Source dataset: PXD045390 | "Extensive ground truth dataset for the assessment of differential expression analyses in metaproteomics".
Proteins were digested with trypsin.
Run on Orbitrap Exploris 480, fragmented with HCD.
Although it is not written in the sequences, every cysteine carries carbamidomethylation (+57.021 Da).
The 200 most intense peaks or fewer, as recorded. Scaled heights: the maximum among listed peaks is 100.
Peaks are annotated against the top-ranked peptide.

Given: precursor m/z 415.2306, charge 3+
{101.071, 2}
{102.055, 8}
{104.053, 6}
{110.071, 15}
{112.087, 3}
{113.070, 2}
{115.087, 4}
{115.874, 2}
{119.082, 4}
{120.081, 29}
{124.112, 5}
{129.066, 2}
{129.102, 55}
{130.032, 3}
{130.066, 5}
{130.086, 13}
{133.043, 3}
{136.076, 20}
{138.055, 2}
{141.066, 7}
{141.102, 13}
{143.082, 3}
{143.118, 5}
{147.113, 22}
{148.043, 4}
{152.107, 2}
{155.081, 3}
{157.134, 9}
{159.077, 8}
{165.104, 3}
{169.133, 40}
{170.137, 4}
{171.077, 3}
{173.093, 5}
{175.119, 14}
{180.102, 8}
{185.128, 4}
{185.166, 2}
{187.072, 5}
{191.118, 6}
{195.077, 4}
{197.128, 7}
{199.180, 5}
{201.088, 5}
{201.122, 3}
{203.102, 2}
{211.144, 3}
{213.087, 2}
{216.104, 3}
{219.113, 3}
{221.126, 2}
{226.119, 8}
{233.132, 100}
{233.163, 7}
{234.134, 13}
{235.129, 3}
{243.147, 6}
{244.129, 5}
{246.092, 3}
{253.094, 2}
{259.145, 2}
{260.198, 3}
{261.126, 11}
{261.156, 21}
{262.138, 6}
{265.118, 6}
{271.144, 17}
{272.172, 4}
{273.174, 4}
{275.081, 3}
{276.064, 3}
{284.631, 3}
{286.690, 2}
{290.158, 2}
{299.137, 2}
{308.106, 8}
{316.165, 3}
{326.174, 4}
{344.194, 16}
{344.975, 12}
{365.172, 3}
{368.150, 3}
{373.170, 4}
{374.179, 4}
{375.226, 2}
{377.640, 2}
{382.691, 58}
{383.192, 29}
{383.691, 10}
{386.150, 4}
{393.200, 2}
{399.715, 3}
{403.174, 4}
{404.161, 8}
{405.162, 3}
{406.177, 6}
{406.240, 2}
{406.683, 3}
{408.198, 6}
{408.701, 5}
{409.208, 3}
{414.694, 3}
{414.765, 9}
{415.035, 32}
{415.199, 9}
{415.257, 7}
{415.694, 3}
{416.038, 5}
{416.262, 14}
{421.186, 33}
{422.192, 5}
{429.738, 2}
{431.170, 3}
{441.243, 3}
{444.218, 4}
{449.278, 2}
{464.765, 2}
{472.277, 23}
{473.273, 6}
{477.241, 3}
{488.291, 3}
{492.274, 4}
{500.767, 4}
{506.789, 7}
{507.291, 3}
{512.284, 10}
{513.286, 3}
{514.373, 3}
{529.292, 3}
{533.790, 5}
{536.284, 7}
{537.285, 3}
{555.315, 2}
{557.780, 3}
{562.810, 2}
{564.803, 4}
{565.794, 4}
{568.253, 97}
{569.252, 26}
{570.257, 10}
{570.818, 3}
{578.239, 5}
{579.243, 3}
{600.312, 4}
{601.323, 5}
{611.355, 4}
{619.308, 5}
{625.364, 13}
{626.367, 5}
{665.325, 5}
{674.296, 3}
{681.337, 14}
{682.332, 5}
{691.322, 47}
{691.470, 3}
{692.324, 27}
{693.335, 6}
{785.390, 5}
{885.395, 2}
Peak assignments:
y(1)-H2O 129.102
y(4) 472.277
y(1) 147.113
b(3) 344.194
y(1)-NH3 130.086
b(6) 625.364
b(5) 512.284
y(2) 262.138
immonium M 104.053
y(5) 619.308
y(2)-H2O 244.129
b(6) iso1 626.367
b(5) iso1 513.286
b(4) 441.243
y(3) 375.226
b(4)++ 221.126
immonium Q 101.071
y(5)-CH4SO 555.315
What it could be:
#1 KSQPAIM(ox)PLDK - 0.90
PTMs: oxidation on M7; Error: +4.6 ppm; Intensity explained: 14%; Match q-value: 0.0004; Measured neutral mass: 1242.670 Da